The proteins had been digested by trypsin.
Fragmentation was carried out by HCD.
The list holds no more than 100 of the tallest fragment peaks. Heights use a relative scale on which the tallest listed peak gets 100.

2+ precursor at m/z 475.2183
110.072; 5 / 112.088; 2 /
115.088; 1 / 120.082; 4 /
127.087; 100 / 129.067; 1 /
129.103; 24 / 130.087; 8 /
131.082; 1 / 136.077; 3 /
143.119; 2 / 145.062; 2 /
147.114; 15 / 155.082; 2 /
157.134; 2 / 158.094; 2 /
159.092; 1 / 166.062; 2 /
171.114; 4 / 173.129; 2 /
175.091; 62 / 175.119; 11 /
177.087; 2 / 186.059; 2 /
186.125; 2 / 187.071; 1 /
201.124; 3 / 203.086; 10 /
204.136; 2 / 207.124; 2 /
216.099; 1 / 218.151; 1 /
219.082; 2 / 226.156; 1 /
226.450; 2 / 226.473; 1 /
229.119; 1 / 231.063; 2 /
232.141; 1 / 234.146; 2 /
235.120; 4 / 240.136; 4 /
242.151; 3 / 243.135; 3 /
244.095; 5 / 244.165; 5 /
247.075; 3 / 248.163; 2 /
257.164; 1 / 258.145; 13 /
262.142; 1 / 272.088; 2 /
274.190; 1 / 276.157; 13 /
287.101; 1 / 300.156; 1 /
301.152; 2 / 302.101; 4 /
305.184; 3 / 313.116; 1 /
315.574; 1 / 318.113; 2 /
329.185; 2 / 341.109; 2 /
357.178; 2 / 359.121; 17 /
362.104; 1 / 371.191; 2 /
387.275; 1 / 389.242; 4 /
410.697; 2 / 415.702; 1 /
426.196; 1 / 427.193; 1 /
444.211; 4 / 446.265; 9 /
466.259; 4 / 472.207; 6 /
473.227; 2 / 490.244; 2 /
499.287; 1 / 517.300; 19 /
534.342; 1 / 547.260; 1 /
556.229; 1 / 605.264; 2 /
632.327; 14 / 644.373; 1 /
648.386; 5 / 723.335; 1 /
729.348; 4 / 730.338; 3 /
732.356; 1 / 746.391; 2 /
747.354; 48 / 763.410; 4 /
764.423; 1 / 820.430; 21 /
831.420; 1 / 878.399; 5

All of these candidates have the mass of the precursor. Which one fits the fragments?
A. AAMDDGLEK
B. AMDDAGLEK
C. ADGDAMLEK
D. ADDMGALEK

B, AMDDAGLEK. Number of matched b and y ions: 5 for A, 10 for B, 7 for C and 7 for D.

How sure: 99%
Marked peaks: a2 = 175.091; y7 = 747.354; y1-H2O = 129.103; y5 = 517.300; int(DDAG) = 359.121; y1 = 147.114; y6 = 632.327; y2-H2O = 258.145; y2 = 276.157; b2 = 203.086; y4 = 446.265; y1-NH3 = 130.087; y8 = 878.399; int(DAG) = 244.095; int(GL) = 171.114; y3 = 389.242; int(DDA) = 302.101; y7-H2O = 729.348; int(MD) = 247.075; int(LE) = 243.135; int(AGL) = 242.151; int(DD) = 231.063; int(MD-CO) = 219.082; int(AGLE) = 371.191; int(GL-CO) = 143.119; int(DAGL) = 357.178; b3 = 318.113; y5-H2O = 499.287; int(DA) = 187.071; int(AG) = 129.067; int(GLE) = 300.156; int(MDD) = 362.104
Another precursor seems to contribute: KGDNFLVR [z=2] - y1 = 175.119; b2 = 186.125; y2 = 274.190; b3 = 301.152; y3 = 387.275; y4 = 534.342; y5 = 648.386; y6 = 763.410; y7 = 820.430